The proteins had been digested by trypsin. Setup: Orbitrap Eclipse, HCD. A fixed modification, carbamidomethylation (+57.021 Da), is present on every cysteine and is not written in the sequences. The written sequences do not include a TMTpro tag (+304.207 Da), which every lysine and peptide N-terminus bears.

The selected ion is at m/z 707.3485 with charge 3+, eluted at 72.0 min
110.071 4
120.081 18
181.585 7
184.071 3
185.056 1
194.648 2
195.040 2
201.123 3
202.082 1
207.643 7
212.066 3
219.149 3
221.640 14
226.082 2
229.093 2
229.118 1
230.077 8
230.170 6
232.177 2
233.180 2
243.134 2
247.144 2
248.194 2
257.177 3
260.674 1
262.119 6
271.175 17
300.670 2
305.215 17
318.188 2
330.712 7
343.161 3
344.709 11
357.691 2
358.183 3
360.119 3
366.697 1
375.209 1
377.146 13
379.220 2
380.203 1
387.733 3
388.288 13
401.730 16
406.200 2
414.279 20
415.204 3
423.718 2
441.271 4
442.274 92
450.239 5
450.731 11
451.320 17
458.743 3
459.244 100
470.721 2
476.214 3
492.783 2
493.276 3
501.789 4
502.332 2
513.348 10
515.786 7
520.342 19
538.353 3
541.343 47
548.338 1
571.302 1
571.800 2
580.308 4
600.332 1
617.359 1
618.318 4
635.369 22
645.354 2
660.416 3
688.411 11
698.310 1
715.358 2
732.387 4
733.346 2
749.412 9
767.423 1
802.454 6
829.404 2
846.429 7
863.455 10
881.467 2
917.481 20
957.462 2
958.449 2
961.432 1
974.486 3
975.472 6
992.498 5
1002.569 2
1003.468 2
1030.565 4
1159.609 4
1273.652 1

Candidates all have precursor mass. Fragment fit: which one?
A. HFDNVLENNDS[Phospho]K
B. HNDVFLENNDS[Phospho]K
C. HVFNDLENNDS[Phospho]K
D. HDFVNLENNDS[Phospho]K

It's C: HVFNDLENNDS[Phospho]K. Totals of matched b and y ions: 13 for A, 13 for B, 19 for C and 13 for D.

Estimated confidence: 99%
Fragment matches:
- y(1), 451.32
- y(2), 618.32
- y(3), 733.35
- y(5), 961.43
- b(1), 442.27
- b(1)^2, 221.64
- b(2), 541.34
- b(2)^2, 271.18
- b(3), 688.41
- b(3)^2, 344.71
- b(4), 802.45
- b(4)^2, 401.73
- b(5), 917.48
- b(5)^2, 459.24
- b(6), 1030.57
- b(6)^2, 515.79
- b(7), 1159.61
- b(7)^2, 580.31
- b(8), 1273.65
- y(2)-98, 520.34
- y(2)-98^2, 260.67
- y(3)-98, 635.37
- y(3)-98^2, 318.19
- y(4)-98, 749.41
- y(4)-98^2, 375.21
- y(5)-98, 863.46
- y(6)-98, 992.50
- b(5)-18^2, 450.24
- b(5)-17^2, 450.73
- b(7)-18^2, 571.30
- b(7)-17^2, 571.80
- a(1), 414.28
- a(2), 513.35
- a(3), 660.42
- a(6), 1002.57
- int(DL-28), 201.12
- int(ND-28), 202.08
- int(VF-28), 219.15
- int(NN), 229.09
- int(DL), 229.12
- int(ND), 230.08
- int(LE), 243.13
- int(VF), 247.14
- int(FN), 262.12
- int(NDL), 343.16
- int(FND), 377.15
- int(VFND), 476.21
- imm H, 110.07
- imm F, 120.08
- intact tag, 305.22